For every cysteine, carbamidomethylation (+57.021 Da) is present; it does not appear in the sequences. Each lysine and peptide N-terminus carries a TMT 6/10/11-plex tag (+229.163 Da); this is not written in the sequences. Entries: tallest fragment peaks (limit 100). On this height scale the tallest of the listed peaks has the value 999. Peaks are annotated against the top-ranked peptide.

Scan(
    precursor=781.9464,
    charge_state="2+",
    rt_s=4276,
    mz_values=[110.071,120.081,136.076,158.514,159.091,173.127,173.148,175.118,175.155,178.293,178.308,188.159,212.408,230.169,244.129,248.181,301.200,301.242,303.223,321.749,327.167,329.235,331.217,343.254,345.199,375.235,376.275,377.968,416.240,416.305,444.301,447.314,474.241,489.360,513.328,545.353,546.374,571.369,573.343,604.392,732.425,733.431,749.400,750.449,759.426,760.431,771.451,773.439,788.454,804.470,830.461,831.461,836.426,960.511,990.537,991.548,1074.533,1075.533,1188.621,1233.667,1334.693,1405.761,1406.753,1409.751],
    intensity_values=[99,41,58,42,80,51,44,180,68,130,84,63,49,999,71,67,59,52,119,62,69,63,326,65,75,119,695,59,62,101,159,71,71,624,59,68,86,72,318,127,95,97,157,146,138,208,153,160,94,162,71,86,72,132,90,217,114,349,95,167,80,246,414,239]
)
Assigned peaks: 159.091 imm W | 230.169 tag ion | 303.223 a1+ | 331.217 b1+ | 376.275 y1+ | 416.305 a2+ | 444.301 b2+ | 489.360 y2+ | 545.353 a3+ | 573.343 b3+ | 604.392 y3+ | 733.431 y4+ | 759.426 b4+ | 773.439 precursor-NH3++ | 804.470 y5+ | 830.461 b5+ | 990.537 y6+ | 1074.533 b7+
Interpretation: TIEWAEDIK (confidence 99%)
Modifications: only the fixed ones
Formula: C66[13C]8H117N13[15N]2O21
Explained intensity: 47%
Backbone bonds with an ion: 8 of 8
Observed mass: 1561.878 Da
Residues the ladder does not order: none

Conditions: Organisms in this study: Homo sapiens and Mus musculus. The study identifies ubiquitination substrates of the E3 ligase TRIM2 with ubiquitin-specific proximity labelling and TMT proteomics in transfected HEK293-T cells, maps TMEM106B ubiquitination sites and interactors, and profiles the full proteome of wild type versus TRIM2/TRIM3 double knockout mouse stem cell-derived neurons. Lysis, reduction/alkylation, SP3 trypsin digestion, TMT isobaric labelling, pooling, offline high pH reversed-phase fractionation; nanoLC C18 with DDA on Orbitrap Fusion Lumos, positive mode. Sample details: method: TMT isobaric labelling, high pH reversed-phase fractionation, nanoLC-MS/MS DDA; fraction: fraction 11. Protease: trypsin. Fragmentation: HCD.